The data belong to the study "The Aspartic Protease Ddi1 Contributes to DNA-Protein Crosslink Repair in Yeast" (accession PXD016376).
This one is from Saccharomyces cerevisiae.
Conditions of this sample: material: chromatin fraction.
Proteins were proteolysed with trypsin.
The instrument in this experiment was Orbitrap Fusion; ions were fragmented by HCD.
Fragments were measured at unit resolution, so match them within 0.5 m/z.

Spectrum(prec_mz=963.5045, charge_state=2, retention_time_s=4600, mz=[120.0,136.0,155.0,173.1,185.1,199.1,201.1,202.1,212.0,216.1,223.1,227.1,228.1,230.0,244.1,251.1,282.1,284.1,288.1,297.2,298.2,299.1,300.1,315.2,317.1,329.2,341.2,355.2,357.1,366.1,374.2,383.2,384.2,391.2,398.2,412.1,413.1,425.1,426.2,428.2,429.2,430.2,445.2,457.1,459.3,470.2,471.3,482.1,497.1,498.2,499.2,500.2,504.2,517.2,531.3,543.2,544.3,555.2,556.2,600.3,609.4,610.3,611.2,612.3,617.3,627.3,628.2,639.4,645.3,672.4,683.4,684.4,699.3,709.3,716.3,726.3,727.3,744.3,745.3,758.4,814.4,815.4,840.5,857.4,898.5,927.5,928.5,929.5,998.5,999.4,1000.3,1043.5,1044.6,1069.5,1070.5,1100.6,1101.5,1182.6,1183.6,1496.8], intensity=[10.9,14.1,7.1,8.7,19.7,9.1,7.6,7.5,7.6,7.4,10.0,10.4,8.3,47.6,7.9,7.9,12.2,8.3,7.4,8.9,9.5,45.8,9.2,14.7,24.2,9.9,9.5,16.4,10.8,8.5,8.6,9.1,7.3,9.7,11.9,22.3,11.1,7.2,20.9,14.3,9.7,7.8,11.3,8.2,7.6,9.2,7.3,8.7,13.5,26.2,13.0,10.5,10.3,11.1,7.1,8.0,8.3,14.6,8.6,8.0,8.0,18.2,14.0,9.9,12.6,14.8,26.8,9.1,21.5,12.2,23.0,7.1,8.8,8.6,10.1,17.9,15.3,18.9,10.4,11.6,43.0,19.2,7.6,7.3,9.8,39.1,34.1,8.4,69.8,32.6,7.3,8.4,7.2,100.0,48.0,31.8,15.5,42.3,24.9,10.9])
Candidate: NDSLSGAVIAAIMQEAGLR(+10.01) 0.99
Chemical formula: C74[13C]6H138N20[15N]4O28S; Mass error: +1.5 ppm; Explained intensity: 52%; Backbone bonds with an ion: 16 of 18; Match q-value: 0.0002; Taxon: Saccharomyces cerevisiae; Observed mass: 1924.994 Da
Ion assignments: 185.1 (y1), 298.2 (y2), 355.2 (y3), 426.2 (y4), 555.2 (y5), 683.4 (y6), 814.4 (y7), 927.5 (y8), 998.5 (y9), 1069.5 (y10), 1182.6 (y11), 1496.8 (y15), 230.0 (b2), 317.1 (b3), 430.2 (b4), 517.2 (b5), 645.3 (b7), 744.3 (b8), 857.4 (b9), 212.0 (b2-18), 299.1 (b3-18), 412.1 (b4-18), 627.3 (b7-18), 628.2 (b7-17), 726.3 (b8-18), 617.3 (a7), 716.3 (a8), 684.4 (y6 M+1), 745.3 (b8 M+1), 815.4 (y7 M+1), 1070.5 (y10 M+1), 1183.6 (y11 M+1)